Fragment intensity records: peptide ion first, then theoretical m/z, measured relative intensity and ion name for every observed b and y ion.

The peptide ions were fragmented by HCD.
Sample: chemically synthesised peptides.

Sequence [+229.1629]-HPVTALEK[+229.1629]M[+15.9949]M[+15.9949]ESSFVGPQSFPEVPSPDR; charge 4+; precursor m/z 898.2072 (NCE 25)
448.727 25 y8²⁺
571.283 31 y5
670.352 6 y6
678.333 19 y12²⁺
706.844 12 y13²⁺
726.716 6 b15³⁺
745.723 12 b16³⁺
820.760 12 b18³⁺
849.771 19 b19³⁺
896.447 100 y8
898.794 81 b20³⁺
966.502 6 b13²⁺
1040.036 25 b14²⁺
1043.516 12 y9
1089.571 75 b15²⁺
1118.081 56 b16²⁺
1130.548 12 y10
1347.687 12 b20²⁺
1412.680 6 y13

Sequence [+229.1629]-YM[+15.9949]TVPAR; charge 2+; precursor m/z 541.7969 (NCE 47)
175.119 100 y1
246.156 4 y2
343.209 32 y3
393.234 30 b1
442.277 43 y4
540.269 8 b2
543.325 12 y5
641.317 7 b3
740.385 2 b4

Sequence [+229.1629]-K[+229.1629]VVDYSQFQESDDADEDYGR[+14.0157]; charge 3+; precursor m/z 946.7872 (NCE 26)
189.135 5 y1
246.156 11 y2
294.218 2 b1²⁺
343.752 5 b2²⁺
393.286 12 b3²⁺
409.219 67 y3
450.800 100 b4²⁺
524.246 13 y4
532.331 9 b5²⁺
575.847 21 b6²⁺
587.428 4 b1
639.877 68 b7²⁺
653.289 24 y5
686.497 4 b2
707.274 6 y12²⁺
713.411 49 b8²⁺
768.316 15 y6
777.440 51 b9²⁺
780.808 6 y13²⁺
785.565 5 b3
839.353 28 y7
841.961 38 b10²⁺
885.477 10 b11²⁺
900.592 12 b4
942.991 13 b12²⁺
954.380 22 y8
1000.504 15 b13²⁺
1063.655 4 b5
1069.407 15 y9
1093.536 6 b15²⁺
1150.687 8 b6
1156.439 35 y10
1278.746 9 b7
1285.481 27 y11
1413.540 10 y12
1425.814 3 b8
1560.609 7 y13

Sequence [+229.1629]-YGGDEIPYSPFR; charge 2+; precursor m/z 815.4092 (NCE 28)
175.119 35 y1
393.234 35 b1
419.240 14 y3
450.255 10 b2
506.272 10 y4
622.303 96 b4
751.346 63 b5
766.388 60 y6
864.430 100 b6
879.472 49 y7
1008.515 71 y8
1124.546 20 b8
1211.578 32 b9
1237.585 43 y11
1455.699 9 b11

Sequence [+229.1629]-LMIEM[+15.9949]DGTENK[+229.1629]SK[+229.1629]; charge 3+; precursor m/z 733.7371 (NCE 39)
343.254 97 b1
376.276 34 y1
410.786 10 y3²⁺
463.308 35 y2
467.808 31 y4²⁺
474.295 85 b2
532.329 29 y5²⁺
582.853 7 y6²⁺
587.379 39 b3
611.364 100 y7²⁺
668.877 15 y8²⁺
716.421 35 b4
820.566 5 y3
863.457 2 b5
934.609 6 y4
978.484 3 b6
1221.720 6 y7

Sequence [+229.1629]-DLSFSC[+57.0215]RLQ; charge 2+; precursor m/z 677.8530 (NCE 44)
147.076 29 y1
260.160 11 y2
345.197 100 b1
416.262 7 y3
458.281 30 b2
545.313 63 b3
548.276 15 b7²⁺
576.292 5 y4
604.818 1 b8²⁺
663.324 7 y5
692.382 30 b4
779.414 21 b5
810.393 4 y6
897.425 9 y7
939.444 8 b6
1010.509 24 y8

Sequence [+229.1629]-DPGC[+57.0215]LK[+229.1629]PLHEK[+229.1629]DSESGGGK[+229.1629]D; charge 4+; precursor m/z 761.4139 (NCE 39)
345.197 100 b1
491.303 4 y2
499.271 5 b3
548.324 6 y3
565.326 31 b6²⁺
568.625 2 y12³⁺
605.346 4 y4
613.852 3 b7²⁺
655.052 2 b11³⁺
659.302 9 b4
662.367 12 y5
670.394 9 b8²⁺
693.394 11 b12³⁺
719.383 12 y10²⁺
738.924 7 b9²⁺
749.399 18 y6
765.419 3 b14³⁺
772.386 7 b5
783.904 9 y11²⁺
803.445 4 b10²⁺
832.444 4 b17³⁺
848.795 3 y17³⁺
852.434 10 y12²⁺
878.442 6 y7
900.153 24 y19³⁺
908.976 2 y13²⁺
957.502 34 y14²⁺
965.474 25 y8
1039.587 2 b12²⁺
1080.501 8 y9
1129.644 3 b6
1272.688 9 y17²⁺

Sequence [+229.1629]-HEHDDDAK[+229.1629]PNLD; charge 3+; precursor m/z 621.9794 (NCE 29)
247.129 3 y2
317.169 11 b3²⁺
361.172 3 y3
367.229 6 b1
374.682 17 b4²⁺
432.196 17 b5²⁺
458.225 53 y4
489.709 29 b6²⁺
496.272 10 b2
525.228 10 b7²⁺
616.304 33 y9²⁺
633.331 4 b3
703.857 100 b8²⁺
748.358 1 b4
809.405 3 b10²⁺
815.482 6 y5
886.520 4 y6
978.411 1 b6
1001.547 1 y7
1116.573 1 y8
1231.600 1 y9

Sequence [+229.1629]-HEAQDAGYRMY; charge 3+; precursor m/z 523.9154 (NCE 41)
182.081 14 y1
184.118 16 b1²⁺
248.639 36 b2²⁺
284.158 21 b3²⁺
313.122 4 y2
348.187 7 b4²⁺
367.229 100 b1
405.701 12 b5²⁺
469.223 12 y3
496.272 74 b2
567.309 42 b3
632.286 14 y4
689.308 50 y5
760.345 52 y6
810.394 5 b5
875.372 29 y7
1003.430 4 y8

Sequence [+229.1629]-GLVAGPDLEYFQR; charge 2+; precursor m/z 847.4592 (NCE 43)
175.119 49 y1
287.192 81 b1
303.178 10 y2
400.276 100 b2
450.246 9 y3
499.344 69 b3
570.381 41 b4
613.309 35 y4
627.403 29 b5
742.352 5 y5
839.482 49 b7
855.436 47 y6
952.567 7 b8
1067.516 5 y8
1081.609 13 b9
1124.537 9 y9
1195.574 12 y10
1244.672 2 b10
1294.643 5 y11
1407.727 2 y12

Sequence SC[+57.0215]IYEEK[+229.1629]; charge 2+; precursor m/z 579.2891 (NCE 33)
248.070 100 b2
361.154 28 b3
376.276 33 y1
399.216 2 y4²⁺
524.217 2 b4
634.361 61 y3
797.424 93 y4
910.508 28 y5

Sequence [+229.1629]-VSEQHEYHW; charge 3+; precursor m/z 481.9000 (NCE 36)
205.097 18 y1
329.239 24 b1
342.156 21 y2
386.164 6 y5²⁺
405.719 39 b5²⁺
416.271 32 b2
470.240 62 b6²⁺
505.219 5 y3
545.313 67 b3
551.772 8 b7²⁺
634.262 5 y4
673.372 100 b4
771.321 7 y5
810.431 15 b5
939.473 21 b6
1102.537 8 b7

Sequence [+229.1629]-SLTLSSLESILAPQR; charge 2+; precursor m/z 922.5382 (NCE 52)
175.119 52 y1
303.178 5 y2
317.202 100 b1
400.230 23 y3
430.286 48 b2
471.267 11 y4
531.334 56 b3
584.352 4 y5
644.418 19 b4
697.436 2 y6
731.450 17 b5
784.468 6 y7
818.482 16 b6
931.566 4 b7
1060.609 5 b8
1147.641 2 b9

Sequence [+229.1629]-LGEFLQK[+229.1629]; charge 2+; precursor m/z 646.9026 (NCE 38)
343.254 79 b1
376.276 100 y1
400.276 34 b2
504.334 73 y2
529.318 97 b3
617.418 52 y3
676.387 74 b4
764.487 48 y4
789.471 47 b5
893.529 13 y5
917.529 38 b6
950.551 76 y6